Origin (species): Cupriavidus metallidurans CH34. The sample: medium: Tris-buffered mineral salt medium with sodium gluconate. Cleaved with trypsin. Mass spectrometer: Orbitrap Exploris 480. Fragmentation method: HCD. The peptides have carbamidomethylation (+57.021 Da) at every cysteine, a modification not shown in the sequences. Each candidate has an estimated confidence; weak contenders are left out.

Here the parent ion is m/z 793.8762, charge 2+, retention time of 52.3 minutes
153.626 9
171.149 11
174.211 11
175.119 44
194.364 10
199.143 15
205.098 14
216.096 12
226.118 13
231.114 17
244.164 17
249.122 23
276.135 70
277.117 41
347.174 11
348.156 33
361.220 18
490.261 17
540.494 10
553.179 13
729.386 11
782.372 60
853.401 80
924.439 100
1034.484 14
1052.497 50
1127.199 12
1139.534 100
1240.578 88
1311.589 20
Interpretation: AGFATSQAAYEESVR 0.99
Chemical formula: C68H103N19O25 | Precursor error: +0.4 ppm | Intensity explained: 72% | Backbone bonds with an ion: 10 of 14 | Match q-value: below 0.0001 | From protein: S-transferase (yqjG, Q1LMT7) | Residues: 196-210 | Species: Cupriavidus metallidurans | Measured neutral mass: 1585.738 Da | Order not shown by the fragments: A1-F3, Y10-E11, S13-V14
Fragment matches:
- y(1), 175.119
- GF internal, 205.098
- SQ internal, 216.096
- b(3), 276.135
- b(4), 347.174
- y(3), 361.220
- y(4), 490.261
- y(6), 782.372
- y(7), 853.401
- y(8), 924.439
- y(9)-H2O, 1034.484
- y(9), 1052.497
- y(10), 1139.534
- y(11), 1240.578